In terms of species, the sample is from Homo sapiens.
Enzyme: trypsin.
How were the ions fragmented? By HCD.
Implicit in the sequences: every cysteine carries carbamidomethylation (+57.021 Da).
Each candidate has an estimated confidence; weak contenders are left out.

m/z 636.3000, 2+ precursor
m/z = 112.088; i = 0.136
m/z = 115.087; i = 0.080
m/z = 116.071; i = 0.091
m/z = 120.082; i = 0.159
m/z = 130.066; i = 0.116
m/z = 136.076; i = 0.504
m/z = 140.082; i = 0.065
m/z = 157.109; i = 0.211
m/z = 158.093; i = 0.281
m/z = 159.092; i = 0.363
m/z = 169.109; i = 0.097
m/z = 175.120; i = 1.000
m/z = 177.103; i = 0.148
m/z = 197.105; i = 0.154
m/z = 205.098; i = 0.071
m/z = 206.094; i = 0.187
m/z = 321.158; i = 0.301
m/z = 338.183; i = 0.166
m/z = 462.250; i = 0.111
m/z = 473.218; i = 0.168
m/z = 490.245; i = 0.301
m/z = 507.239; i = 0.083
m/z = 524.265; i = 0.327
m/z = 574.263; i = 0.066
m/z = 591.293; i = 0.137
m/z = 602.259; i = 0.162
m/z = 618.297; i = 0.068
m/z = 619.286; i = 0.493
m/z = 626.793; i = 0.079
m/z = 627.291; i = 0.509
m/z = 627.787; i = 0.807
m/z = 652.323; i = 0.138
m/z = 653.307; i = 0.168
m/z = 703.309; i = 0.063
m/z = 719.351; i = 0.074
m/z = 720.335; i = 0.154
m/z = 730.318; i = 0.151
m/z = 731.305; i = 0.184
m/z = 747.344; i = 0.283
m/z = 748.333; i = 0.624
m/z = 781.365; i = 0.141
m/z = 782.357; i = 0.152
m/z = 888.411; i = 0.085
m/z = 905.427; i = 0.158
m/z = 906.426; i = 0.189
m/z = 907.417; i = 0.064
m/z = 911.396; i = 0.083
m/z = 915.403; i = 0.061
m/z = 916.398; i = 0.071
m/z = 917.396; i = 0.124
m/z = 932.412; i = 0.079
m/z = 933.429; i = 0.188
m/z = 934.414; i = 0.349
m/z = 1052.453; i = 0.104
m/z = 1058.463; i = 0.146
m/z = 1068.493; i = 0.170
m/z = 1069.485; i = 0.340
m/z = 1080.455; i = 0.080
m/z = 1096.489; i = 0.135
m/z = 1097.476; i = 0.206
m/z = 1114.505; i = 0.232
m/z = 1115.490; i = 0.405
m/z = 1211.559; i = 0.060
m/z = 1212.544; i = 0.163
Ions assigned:
ion	m/z
y1	175.12
precursor-NH3^2	627.79
b6	748.33
precursor-H2O^2	627.29
Y immonium	136.08
b5	619.29
y8	1115.49
W immonium	159.09
b7	934.41
a8	1069.49
y3	524.27
y2-NH3	321.16
b4	490.25
y1-NH3	158.09
y1-H2O	157.11
b8	1097.48
b6-NH3	731.31
b4-NH3	473.22
y4	653.31
y2	338.18
b5-NH3	602.26
F immonium	120.08
b2-NH3	197.11
a6	720.34
y5	782.36
b6-H2O	730.32
int. GF-CO	177.10
y7	1058.46
a5	591.29
R-NH3 immonium	112.09
b7-NH3	917.40
a4	462.25
y6	911.40
y3-NH3	507.24
b8-NH3	1080.46
int. GF	205.10
b7-H2O	916.40
Best candidate: RGFEEQ[Deamidated]WYR
Match probability: 0.90
PTMs: deamidation on Q6 | Chemical formula: C58H78N16O17 | Theoretical neutral mass: 1270.5731 Da | Precursor mass error: +9.7 ppm | Bond coverage: 8 of 8 | Species: Homo sapiens | Precursor neutral mass: 1270.585 Da